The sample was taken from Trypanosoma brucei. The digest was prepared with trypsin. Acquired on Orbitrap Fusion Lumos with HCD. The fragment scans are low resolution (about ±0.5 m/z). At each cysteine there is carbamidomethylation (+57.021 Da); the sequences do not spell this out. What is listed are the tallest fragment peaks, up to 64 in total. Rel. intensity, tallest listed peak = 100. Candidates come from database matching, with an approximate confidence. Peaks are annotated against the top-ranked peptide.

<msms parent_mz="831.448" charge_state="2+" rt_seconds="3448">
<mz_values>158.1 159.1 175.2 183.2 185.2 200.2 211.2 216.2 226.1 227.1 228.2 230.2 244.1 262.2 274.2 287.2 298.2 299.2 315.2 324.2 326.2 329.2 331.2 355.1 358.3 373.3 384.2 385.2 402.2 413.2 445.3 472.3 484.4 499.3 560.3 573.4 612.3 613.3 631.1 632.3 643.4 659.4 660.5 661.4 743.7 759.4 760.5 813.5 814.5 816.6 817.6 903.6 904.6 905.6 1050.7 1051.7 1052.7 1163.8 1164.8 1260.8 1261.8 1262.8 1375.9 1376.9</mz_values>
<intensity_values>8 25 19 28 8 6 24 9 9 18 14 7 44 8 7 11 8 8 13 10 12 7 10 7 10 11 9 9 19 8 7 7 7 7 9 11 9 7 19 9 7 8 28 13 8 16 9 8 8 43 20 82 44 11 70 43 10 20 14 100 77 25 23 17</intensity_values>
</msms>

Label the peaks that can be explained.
{"y12": 1260.8, "y9": 903.6, "y12 iso1": 1261.8, "y10": 1050.7, "y9 iso1": 904.6, "y8": 816.6, "y10 iso1": 1051.7, "y6": 660.5, "b2": 159.1, "y13": 1375.9, "y8 iso1": 817.6, "y11": 1163.8, "b4": 402.2, "y12++": 631.1, "y1": 175.2, "y13 iso1": 1376.9, "b7": 759.4, "y11 iso1": 1164.8, "y6 iso1": 661.4, "b3": 287.2, "y3": 373.3, "y5": 573.4, "b4-NH3": 385.2, "b7 iso1": 760.5, "b6": 612.3, "b4-H2O": 384.2, "y1-NH3": 158.1, "y14-H2O++": 743.7, "y2": 274.2, "b5": 499.3, "y4": 472.3, "y6-NH3": 643.4}

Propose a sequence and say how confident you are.
SAQDPLFSGVSTVVVR (prob. 0.99)

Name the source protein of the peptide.
Uncharacterized protein (Tb11.02.4120, Q385E4), residues 65 to 80.

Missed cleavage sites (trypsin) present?
No missed cleavages.

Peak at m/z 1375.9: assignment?
The signal at m/z 1375.9 corresponds to y13, namely the last 13 residues (DPLFSGVSTVVVR), charge 1+.

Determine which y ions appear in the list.
y1, y2, y3, y4, y5, y6, y8, y9, y10, y11, y12 and y13.